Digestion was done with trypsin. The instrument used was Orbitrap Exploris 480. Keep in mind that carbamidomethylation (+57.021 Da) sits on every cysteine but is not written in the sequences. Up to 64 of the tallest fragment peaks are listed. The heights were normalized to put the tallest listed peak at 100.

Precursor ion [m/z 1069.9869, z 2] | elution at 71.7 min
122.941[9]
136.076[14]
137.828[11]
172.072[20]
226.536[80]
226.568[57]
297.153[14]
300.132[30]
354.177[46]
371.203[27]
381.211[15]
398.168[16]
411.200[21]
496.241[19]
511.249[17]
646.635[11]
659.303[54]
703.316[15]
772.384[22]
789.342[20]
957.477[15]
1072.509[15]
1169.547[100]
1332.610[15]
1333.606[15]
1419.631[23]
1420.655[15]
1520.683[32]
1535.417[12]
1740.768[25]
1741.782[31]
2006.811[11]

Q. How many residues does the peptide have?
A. The peptide has 20 residues.

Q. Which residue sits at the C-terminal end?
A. Lysine, symbol K.

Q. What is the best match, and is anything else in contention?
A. GANGVGYTSYPDNAIYDFSK [high]

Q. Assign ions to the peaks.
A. y3 381.211, y4 496.241, y5 659.303, y6 772.384, y8 957.477, y9 1072.509, y10 1169.547, y11 1332.610, y12 1419.631, y13 1520.683, y15 1740.768, b4 300.132, b8-NH3 703.316, b9-H2O 789.342, NG internal 172.072, PDNA internal 398.168, PDNAI internal 511.249, immonium Y 136.076, y11 iso1 1333.606, y15 iso1 1741.782

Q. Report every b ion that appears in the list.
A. b4.

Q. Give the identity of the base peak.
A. It is y10 at m/z 1169.547: the last 10 residues (PDNAIYDFSK), charge 1+.

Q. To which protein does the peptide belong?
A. Pyruvate carboxylase (DAEQUDRAFT_667128, A0A165RH94, Daedalea quercina), residues 668 to 687 (shared; other genes: 1).

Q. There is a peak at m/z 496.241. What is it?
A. The signal at m/z 496.241 is annotated y4: the last 4 residues (DFSK), charge 1+.